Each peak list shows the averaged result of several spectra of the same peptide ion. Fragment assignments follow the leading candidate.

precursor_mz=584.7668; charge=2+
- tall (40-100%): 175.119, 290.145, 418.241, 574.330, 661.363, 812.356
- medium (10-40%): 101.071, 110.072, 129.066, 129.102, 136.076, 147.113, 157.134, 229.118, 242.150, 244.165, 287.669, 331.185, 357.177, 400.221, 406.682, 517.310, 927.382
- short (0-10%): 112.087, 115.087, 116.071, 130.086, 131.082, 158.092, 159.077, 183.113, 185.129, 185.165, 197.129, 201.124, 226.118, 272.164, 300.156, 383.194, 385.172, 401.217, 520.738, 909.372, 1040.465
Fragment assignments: 175.119 -> y1, 290.145 -> y2, 418.241 -> y3, 517.310 -> y4, 574.330 -> y5, 287.669 -> y5^2, 661.363 -> y6, 331.185 -> y6^2, 812.356 -> y7, 406.682 -> y7^2, 927.382 -> y8, 1040.465 -> y9, 520.738 -> y9^2, 129.066 -> b2, 242.150 -> b3, 357.177 -> b4, 158.092 -> y1-NH3, 401.217 -> y3-NH3, 909.372 -> y8-H2O, 101.071 -> a2, 157.134 -> internal-AL-CO, 185.129 -> internal-AL, 201.124 -> internal-LD-CO, 229.118 -> internal-LD, 300.156 -> internal-ALD, 400.221 -> internal-GVKD, 112.087 -> immonium R-NH3
Call: GALDC(+47.98)SGVKDR
Assignment confidence: high
PTMs: trioxidation on C5
Explained intensity: 80%
Organism: Escherichia coli
Order not fixed by the main ion series: G1-A2

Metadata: Species of origin: Escherichia coli. Which fragmentation method? HCD.